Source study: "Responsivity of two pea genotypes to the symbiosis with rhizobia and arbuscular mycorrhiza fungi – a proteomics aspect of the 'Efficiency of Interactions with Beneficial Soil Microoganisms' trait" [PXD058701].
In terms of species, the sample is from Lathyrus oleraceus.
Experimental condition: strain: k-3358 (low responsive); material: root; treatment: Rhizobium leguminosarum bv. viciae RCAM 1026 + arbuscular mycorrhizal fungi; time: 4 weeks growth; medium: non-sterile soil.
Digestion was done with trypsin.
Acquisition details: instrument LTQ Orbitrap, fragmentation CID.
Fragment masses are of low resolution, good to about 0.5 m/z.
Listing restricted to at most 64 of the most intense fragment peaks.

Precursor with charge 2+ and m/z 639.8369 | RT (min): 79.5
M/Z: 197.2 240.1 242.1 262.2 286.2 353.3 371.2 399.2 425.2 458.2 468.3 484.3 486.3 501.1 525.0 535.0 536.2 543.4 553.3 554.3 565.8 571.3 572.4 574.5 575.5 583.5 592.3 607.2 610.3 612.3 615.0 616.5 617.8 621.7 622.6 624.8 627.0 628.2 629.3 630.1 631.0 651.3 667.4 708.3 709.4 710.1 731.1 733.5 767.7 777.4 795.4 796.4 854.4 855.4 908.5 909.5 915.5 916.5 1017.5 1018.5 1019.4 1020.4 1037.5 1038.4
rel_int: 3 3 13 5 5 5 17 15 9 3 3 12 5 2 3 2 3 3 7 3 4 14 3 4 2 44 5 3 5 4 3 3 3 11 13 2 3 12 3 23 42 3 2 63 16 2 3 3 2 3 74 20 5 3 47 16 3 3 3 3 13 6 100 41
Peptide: IKELSGPEYSR
Match probability: 99%
Close rivals: none in contention
Formula: C56H91N15O19 | Error: -1.8 ppm | Matched intensity: 78% | Bonds covered: 8 of 10 | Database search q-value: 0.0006 | Measured neutral mass: 1277.659 Da | Order taken from the database: P7-E8, S10-R11
Annotation:
- y2 +SR, 262.2
- y3 +Y, 425.2
- y5 +PE, 651.3
- y6 +G, 708.3
- y7 +S, 795.4
- y8 +L, 908.5
- y9 +E, 1037.5
- y10++ +K, 583.5
- b2 +IK, 242.1
- b3 +E, 371.2
- b4 +L, 484.3
- b5 +S, 571.3
- b6 +G, 628.2
- b9 +PEY, 1017.5
- y4-H2O, 536.2
- y7-H2O, 777.4
- y9-H2O, 1019.4
- b3-H2O, 353.3
- b5-H2O, 553.3
- b6-H2O, 610.3
- a5, 543.4
- precursor-H2O++, 631.0
- b5 isotope, 572.4
- b6 isotope, 629.3
- y6 isotope, 709.4
- y7 isotope, 796.4
- y8 isotope, 909.5
- y9 isotope, 1038.4